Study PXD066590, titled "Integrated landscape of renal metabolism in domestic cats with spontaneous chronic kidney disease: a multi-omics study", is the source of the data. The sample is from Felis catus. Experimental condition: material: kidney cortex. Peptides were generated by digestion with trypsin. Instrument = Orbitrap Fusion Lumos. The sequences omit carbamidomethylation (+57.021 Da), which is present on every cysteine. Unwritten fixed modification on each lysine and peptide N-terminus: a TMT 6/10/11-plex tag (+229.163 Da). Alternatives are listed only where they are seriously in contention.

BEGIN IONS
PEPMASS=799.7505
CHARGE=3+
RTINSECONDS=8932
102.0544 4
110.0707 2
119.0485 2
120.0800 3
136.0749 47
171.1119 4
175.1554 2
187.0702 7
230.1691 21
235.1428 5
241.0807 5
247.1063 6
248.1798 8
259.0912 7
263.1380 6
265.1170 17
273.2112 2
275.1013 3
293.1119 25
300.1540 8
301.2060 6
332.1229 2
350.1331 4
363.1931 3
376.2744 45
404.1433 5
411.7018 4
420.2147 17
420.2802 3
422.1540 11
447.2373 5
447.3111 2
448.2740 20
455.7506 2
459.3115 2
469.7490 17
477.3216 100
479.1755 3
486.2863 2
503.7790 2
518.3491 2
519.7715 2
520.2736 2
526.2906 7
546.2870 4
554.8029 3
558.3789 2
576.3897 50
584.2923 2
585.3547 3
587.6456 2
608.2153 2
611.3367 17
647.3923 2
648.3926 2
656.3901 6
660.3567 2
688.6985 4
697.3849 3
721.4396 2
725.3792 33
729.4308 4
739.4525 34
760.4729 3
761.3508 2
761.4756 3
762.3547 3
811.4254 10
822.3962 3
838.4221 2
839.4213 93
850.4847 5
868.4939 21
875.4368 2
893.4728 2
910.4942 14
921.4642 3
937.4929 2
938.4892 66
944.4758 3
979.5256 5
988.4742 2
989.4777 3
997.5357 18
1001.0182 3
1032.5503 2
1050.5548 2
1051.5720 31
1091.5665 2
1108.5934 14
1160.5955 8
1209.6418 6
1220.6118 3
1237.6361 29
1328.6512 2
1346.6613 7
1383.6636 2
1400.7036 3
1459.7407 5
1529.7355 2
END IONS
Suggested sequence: AFYNNVLGEYEEYVTK, probability 99%
PTMs: only the fixed ones; Protein match: Ornithine aminotransferase (OAT, A0ABI7WPD1); Protein positions: 114-129; Species: Felis catus; Neutral mass: 2396.230 Da
Fragment ions: imm(E) 102.0544, imm(F) 120.0800, imm(Y) 136.0749, internal LG 171.1119, internal GE 187.0702, whole tag 230.1691, internal YV-28 235.1428, internal EE-18 241.0807, internal EE 259.0912, internal YV 263.1380, internal EY-28 265.1170, a1 273.2112, internal EY-18 275.1013, internal EY 293.1119, internal LGE 300.1540, b1 301.2060, internal GEY-18 332.1229, internal GEY 350.1331, y1 376.2744, internal EYE-18 404.1433, a2 420.2802, internal EYE 422.1540, b2 448.2740, y2-18 459.3115, y2 477.3216, internal GEYE 479.1755, y3-18 558.3789, y3 576.3897, b3 611.3367, a4 697.3849, y4-18 721.4396, b4 725.3792, y4 739.4525, a5 811.4254, b5-17 822.3962, b5 839.4213, y5-18 850.4847, y5 868.4939, a6 910.4942, b6-17 921.4642, b6 938.4892, y6-18 979.5256, y6 997.5357, b7 1051.5720, b8-17 1091.5665, b8 1108.5934, y7 1160.5955, a9 1209.6418, b9-17 1220.6118, b9 1237.6361, y9-18 1328.6512, y9 1346.6613, b10-17 1383.6636, b10 1400.7036, y10 1459.7407, b11 1529.7355
Further peaks fit a co-eluting peptide: EADESLNFEEQILEAAK (3+, m/z 798.75): y2 447.3111, y3 518.3491, y4 647.3923, y5 760.4729, b5 761.3508, b7 988.4742